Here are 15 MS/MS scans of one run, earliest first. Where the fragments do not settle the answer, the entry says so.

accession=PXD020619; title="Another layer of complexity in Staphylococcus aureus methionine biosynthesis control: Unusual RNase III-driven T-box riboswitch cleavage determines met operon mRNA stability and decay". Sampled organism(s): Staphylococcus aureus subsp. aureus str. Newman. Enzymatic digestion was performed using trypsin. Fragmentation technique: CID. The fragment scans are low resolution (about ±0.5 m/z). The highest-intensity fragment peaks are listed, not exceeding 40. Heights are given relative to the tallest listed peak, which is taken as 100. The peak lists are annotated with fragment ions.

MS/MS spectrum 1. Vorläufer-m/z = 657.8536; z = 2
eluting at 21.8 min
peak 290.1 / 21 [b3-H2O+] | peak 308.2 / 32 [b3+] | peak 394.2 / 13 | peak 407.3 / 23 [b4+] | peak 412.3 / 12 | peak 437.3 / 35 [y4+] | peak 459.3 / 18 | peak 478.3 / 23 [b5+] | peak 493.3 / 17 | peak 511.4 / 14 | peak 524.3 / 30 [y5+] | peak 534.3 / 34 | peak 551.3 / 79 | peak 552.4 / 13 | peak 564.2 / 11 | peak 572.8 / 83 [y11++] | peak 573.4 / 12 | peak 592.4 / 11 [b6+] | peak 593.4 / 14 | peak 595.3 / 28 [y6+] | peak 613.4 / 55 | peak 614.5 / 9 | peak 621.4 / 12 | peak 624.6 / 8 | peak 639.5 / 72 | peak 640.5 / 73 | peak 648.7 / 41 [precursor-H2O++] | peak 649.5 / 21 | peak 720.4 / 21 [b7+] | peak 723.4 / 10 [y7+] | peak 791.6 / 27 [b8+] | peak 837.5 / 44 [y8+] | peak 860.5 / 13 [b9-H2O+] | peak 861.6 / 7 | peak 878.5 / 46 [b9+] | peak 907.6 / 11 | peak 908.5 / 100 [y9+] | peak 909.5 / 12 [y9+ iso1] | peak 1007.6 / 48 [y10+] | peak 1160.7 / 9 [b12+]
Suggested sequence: GLHVANQASPNAK[+8.0142] - secure
Intensity explained: 57%

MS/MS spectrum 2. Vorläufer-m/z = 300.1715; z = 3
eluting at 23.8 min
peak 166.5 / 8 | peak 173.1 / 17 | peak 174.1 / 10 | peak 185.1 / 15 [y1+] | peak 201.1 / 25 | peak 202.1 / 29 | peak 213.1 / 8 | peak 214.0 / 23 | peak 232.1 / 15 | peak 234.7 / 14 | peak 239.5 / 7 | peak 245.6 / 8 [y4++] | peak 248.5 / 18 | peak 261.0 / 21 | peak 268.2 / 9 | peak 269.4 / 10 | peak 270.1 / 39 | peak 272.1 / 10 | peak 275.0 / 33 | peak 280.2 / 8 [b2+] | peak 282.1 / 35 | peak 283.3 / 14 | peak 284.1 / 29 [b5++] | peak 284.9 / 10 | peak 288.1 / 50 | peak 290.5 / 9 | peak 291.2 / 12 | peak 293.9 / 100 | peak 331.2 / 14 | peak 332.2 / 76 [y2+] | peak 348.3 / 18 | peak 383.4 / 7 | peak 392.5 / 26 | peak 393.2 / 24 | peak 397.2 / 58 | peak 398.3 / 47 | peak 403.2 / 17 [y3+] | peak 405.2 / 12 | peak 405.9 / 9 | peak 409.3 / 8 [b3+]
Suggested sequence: LR[+10.0083]ESAFR[+10.0083] - secure
Intensity explained: 18%

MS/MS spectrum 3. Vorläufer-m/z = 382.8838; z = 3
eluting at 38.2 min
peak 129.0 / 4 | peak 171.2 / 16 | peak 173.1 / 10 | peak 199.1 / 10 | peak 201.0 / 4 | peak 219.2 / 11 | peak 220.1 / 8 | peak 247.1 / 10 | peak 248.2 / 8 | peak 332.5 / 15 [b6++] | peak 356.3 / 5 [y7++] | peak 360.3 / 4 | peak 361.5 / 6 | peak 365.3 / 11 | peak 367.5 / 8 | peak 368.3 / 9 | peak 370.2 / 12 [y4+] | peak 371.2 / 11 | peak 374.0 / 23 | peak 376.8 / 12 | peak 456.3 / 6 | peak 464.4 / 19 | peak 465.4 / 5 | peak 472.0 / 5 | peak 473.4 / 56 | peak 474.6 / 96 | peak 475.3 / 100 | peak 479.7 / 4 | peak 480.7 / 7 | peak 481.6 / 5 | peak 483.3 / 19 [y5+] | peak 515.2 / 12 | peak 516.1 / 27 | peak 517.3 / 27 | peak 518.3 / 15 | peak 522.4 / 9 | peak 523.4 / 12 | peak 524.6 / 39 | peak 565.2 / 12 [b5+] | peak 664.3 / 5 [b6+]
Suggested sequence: HIANEVLGSAK[+8.0142] - outside chance

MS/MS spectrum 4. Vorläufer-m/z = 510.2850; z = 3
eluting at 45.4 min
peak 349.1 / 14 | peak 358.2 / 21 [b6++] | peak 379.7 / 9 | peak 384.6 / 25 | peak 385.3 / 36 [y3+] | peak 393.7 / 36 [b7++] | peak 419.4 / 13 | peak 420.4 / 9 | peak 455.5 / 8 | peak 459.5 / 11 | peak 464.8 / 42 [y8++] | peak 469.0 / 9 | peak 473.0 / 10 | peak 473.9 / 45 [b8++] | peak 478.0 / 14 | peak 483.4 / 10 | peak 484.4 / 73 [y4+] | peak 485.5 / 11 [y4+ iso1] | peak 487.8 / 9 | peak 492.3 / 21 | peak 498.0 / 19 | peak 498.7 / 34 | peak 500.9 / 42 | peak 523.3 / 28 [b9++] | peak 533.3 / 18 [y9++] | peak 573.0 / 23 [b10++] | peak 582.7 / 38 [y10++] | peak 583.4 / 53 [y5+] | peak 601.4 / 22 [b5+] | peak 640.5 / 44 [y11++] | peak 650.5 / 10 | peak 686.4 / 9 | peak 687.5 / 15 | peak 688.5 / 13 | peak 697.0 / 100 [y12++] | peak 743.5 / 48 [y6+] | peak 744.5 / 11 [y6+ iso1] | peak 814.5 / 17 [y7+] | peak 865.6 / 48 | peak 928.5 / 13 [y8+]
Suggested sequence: K[+8.0142]LDVHNAC[+57.0215]VVVTR[+10.0083] - secure
Intensity explained: 66%

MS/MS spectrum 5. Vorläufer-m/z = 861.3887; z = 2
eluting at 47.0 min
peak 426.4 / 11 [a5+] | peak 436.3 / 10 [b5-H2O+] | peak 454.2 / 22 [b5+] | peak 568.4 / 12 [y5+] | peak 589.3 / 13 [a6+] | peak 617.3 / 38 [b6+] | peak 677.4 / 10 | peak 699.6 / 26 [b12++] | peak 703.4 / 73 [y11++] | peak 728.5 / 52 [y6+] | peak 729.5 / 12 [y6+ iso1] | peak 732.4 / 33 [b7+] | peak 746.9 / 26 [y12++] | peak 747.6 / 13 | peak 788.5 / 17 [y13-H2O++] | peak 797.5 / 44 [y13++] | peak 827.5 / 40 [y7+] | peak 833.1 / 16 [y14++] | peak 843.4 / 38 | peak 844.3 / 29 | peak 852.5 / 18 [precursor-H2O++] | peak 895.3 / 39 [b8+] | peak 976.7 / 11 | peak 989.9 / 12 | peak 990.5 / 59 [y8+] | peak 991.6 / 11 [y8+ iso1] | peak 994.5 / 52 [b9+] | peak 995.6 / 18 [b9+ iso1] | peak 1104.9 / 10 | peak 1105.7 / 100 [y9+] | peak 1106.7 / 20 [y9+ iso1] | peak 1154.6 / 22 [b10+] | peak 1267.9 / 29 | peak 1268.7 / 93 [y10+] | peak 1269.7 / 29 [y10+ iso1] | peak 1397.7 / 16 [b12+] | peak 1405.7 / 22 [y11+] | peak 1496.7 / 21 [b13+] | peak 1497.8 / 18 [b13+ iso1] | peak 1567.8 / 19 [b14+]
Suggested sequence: GATSHYDYVC[+57.0215]NEVAK[+8.0142] - secure
Intensity explained: 87%

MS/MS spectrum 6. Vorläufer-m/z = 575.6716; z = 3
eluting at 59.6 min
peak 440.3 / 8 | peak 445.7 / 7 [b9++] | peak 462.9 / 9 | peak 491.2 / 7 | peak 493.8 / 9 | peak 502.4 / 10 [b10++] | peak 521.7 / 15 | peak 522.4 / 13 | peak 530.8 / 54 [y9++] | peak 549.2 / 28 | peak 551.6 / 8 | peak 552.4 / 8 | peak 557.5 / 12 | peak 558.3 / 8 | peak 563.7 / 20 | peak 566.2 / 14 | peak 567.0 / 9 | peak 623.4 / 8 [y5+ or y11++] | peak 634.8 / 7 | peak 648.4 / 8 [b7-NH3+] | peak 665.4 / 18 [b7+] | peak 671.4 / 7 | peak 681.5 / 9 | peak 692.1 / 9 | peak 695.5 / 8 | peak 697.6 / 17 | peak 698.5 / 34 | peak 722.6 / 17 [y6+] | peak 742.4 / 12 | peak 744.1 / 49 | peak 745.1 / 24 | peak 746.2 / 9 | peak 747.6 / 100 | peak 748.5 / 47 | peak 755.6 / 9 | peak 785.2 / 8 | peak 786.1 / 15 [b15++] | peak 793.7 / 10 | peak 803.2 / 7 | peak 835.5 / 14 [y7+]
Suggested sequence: ASK[+8.0142]GQANPQLVNQLLK[+8.0142] - favoured

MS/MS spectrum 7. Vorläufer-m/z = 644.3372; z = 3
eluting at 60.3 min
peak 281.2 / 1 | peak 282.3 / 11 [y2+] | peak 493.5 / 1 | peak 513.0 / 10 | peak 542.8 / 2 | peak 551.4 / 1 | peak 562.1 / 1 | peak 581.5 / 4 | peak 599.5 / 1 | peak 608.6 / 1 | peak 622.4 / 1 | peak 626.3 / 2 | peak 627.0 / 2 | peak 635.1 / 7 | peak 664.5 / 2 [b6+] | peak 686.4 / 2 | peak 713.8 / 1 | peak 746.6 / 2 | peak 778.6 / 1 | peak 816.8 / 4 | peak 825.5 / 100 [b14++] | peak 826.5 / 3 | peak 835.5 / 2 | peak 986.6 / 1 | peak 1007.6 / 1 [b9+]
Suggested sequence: AVR[+10.0083]DVLNNDK[+8.0142]EVYDPR[+10.0083] - probable
Intensity explained: 70%

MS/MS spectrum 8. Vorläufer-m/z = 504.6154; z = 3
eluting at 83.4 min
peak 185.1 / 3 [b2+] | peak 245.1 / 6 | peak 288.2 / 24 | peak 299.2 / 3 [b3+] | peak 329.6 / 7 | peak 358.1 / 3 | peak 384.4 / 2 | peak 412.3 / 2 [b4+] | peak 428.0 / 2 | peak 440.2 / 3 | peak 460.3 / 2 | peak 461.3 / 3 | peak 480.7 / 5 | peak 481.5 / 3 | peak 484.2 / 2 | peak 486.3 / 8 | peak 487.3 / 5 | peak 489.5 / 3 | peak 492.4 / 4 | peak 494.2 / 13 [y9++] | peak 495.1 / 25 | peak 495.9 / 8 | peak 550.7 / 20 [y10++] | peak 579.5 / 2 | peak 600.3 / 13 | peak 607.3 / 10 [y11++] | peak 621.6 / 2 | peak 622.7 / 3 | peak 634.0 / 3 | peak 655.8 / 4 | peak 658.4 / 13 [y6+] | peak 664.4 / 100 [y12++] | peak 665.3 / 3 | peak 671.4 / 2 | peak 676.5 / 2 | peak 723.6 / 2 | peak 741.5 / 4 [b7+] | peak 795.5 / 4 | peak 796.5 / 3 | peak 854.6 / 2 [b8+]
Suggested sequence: ALNLISELPDGHPK[+8.0142] - probable
Intensity explained: 52%

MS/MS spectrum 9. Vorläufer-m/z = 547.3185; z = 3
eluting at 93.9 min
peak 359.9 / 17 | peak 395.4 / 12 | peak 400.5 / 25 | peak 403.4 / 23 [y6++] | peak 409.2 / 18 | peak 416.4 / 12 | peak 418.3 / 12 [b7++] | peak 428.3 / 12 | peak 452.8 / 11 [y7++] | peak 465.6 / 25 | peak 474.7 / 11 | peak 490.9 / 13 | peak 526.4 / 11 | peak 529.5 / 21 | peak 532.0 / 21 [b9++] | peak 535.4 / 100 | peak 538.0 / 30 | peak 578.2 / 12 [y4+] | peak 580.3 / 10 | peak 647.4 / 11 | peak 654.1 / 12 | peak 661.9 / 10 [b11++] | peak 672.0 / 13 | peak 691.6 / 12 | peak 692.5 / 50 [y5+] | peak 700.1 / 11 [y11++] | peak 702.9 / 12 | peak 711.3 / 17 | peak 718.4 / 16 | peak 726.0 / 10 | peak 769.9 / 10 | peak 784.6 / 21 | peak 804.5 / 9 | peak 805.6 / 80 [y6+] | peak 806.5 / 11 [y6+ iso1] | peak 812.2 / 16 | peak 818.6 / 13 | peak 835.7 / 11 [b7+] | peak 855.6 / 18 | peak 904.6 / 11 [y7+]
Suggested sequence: QLK[+8.0142]QETVLNLFYK[+8.0142] - secure
Intensity explained: 34%

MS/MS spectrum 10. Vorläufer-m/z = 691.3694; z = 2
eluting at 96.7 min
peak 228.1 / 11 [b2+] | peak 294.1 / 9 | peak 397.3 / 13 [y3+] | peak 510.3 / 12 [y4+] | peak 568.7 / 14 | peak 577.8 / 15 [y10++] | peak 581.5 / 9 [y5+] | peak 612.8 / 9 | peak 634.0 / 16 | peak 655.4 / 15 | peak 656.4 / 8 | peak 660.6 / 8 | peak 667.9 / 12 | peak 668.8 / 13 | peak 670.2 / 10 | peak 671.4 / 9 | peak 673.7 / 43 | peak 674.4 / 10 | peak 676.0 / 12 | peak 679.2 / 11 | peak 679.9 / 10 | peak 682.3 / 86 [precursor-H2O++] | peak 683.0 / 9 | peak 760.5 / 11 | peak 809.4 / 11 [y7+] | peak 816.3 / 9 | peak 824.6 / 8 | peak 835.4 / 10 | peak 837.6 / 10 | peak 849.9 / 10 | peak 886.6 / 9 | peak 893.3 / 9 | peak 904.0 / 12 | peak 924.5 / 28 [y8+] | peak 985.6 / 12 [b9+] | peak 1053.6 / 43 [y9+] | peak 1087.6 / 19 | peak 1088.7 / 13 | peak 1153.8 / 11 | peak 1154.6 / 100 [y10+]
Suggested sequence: NLTEDDLAIELK[+8.0142] - secure
Intensity explained: 49%

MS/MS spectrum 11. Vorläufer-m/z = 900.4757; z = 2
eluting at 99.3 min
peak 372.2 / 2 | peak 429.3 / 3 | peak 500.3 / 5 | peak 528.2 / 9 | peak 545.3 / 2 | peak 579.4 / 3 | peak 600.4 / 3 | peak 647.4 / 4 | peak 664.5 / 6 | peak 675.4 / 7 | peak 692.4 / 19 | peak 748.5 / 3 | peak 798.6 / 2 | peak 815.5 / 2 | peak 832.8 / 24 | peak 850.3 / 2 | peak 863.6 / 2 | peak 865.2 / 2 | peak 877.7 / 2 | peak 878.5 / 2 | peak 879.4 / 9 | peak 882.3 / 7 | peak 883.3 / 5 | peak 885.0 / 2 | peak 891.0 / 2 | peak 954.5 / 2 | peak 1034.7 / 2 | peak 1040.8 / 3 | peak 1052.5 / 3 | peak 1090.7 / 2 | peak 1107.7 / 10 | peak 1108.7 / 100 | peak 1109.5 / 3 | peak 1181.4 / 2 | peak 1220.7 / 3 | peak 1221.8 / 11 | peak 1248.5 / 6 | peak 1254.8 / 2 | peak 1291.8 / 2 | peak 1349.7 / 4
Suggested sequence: unidentified

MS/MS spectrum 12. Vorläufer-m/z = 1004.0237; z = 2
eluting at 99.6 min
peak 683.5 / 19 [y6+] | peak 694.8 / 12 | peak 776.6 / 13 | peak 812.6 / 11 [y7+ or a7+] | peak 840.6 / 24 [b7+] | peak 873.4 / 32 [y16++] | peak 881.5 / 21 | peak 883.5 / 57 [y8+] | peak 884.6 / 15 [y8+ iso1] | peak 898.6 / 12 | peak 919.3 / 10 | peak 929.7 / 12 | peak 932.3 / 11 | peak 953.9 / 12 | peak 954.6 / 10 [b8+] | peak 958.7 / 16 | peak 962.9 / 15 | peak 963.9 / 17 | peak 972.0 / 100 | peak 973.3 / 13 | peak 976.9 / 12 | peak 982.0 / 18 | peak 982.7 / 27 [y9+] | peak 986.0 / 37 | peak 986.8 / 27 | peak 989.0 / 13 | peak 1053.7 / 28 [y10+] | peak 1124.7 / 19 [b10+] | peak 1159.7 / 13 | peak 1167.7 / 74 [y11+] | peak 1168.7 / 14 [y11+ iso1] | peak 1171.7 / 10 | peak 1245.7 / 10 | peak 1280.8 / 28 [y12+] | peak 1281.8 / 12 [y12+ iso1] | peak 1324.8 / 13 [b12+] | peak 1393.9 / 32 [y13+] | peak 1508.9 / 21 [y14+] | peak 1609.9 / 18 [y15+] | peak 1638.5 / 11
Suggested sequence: M[+15.9949]NK[+8.0142]TDLINAVAEQADLTK[+8.0142] - secure
Intensity explained: 52%

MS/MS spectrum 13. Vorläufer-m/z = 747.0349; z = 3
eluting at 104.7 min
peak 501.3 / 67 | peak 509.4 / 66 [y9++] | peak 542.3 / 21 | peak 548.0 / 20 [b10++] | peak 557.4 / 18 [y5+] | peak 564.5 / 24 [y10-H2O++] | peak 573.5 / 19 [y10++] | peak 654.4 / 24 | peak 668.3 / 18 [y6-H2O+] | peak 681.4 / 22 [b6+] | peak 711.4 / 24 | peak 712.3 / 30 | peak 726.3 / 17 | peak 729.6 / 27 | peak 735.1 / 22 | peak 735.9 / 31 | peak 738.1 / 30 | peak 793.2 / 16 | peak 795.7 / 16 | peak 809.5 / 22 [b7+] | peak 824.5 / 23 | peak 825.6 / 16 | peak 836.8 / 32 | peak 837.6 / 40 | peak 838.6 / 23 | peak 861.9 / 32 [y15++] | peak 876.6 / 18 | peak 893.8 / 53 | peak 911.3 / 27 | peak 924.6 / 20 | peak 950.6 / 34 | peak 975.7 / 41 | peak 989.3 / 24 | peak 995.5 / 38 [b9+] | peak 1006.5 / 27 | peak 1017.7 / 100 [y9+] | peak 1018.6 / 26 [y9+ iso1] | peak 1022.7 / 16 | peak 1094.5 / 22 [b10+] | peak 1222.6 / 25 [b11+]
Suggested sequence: LTDMGYQEGVQPYAEGVFVK[+8.0142] - probable
Intensity explained: 39%

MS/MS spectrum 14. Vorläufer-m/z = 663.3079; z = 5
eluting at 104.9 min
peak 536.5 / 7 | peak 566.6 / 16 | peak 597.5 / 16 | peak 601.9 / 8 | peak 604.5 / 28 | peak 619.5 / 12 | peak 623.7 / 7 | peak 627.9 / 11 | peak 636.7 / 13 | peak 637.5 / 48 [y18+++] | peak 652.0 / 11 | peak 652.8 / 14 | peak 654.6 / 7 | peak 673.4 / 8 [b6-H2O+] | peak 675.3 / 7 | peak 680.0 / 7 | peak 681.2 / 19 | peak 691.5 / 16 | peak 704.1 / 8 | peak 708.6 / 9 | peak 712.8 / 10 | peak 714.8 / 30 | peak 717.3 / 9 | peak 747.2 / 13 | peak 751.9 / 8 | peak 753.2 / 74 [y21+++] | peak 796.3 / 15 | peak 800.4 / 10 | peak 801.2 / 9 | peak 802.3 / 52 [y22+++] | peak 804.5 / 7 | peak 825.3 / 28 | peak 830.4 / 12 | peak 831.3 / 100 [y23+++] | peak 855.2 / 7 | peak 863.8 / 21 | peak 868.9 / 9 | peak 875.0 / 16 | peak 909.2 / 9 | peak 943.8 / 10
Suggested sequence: QYGVNEMSFDTMVLFGDHAASPHGTPGDR[+10.0083]R[+10.0083] - favoured

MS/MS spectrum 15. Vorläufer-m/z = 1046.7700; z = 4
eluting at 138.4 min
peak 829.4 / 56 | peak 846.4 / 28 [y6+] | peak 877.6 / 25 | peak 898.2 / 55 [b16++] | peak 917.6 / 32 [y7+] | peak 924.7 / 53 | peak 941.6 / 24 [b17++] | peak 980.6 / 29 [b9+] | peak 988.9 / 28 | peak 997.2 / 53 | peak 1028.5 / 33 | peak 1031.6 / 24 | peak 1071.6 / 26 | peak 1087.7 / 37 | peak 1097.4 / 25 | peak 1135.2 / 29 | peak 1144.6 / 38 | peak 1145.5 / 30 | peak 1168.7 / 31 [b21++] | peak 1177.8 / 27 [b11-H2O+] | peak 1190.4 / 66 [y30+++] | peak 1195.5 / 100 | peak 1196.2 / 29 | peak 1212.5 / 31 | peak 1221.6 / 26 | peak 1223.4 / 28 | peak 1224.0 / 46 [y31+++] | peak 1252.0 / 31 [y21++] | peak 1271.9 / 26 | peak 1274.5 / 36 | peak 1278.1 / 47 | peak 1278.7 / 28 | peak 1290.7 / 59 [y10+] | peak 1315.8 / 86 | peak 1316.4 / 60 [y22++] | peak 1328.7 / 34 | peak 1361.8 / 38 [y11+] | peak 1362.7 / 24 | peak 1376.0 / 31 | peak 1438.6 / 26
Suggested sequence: VTNSITHNISQNEDKISQVVQWSN[+0.9840]VAMEIADKWQNR - uncertain; else VTNSITHNISQNEDKISQVVQ[+0.9840]WSNVAMEIADKWQNR - outside chance; else VTNSITHNISQNEDKISQVVQWSNVAMEIADKWQNR via the M+1 peak - outside chance; else VTN[+0.9840]SITHNISQNEDKISQVVQWSNVAMEIADKWQNR - outside chance